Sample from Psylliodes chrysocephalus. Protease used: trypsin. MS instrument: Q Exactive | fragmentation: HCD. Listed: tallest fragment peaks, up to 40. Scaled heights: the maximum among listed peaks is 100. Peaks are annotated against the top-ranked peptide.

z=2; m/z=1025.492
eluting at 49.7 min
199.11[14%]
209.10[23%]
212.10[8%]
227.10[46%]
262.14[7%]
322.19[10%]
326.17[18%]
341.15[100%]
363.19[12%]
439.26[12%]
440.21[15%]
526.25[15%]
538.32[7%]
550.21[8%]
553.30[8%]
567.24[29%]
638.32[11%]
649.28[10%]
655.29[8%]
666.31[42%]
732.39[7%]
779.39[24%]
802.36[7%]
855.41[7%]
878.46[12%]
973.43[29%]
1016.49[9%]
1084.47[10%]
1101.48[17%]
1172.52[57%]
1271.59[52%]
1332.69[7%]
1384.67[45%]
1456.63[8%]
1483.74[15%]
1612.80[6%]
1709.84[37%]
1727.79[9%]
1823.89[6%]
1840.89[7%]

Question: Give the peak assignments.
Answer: 262.14 is y2 +DK; 363.19 is y3 +T; 526.25 is y4 +Y; 655.29 is y5 +E; 802.36 is y6 +F; 973.43 is y8 +GN; 1101.48 is y9 +Q; 1172.52 is y10 +A; 1271.59 is y11 +V; 1384.67 is y12 +I; 1483.74 is y13 +V; 1612.80 is y14 +E; 1709.84 is y15 +P; 855.41 is y15++; 1823.89 is y16 +N; 227.10 is b2 +PE; 341.15 is b3 +N; 567.24 is b5 +PE; 666.31 is b6 +V; 779.39 is b7 +I; 878.46 is b8 +V; 1084.47 is y9-NH3; 550.21 is b5-NH3; 649.28 is b6-NH3; 199.11 is a2; 638.32 is a6; 1016.49 is precursor-H2O++; 212.10 is int. NP; 326.17 is int. PEV; 439.26 is int. PEVI; 440.21 is int. NPEV; 538.32 is int. PEVIV

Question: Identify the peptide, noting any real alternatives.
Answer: PENPEVIVAQGNFEYTDK
Probability correct: 99%
Alternatives: n/a